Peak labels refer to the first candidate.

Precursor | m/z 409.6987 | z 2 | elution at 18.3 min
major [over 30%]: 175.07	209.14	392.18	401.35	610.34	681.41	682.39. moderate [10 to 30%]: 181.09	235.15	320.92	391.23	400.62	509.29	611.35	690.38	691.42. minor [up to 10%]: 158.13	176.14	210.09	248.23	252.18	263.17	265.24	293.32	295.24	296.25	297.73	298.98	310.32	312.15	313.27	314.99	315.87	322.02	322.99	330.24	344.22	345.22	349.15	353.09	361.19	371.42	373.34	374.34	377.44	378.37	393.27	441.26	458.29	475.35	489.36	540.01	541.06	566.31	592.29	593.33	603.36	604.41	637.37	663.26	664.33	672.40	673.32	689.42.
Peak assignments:
y1-NH3: 158.13
y1: 175.07
a2: 181.09
b2: 209.14
b3: 310.32
b4-H2O: 349.15
parent-H2O²⁺: 400.62
y4: 509.29
y5-H2O: 592.29
y5-NH3: 593.33
y5: 610.34
y5 iso1: 611.35
y6-H2O: 663.26
y6: 681.41
y6 iso1: 682.39
Candidates, best first:
- HATGNYR: 95%
Chemical formula: C34H51N13O11; Calculated mass: 817.3831 Da; Share of listed intensity explained: 53%; Cleavages seen: 4 of 6; Neutral mass: 817.383 Da; Stretches of unproven order: G4-Y6

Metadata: Enzyme used for proteolysis: trypsin. Tandem mass spectra were obtained on Orbitrap Fusion Lumos by means of HCD fragmentation. MS2 resolution: low (0.5 m/z tolerance).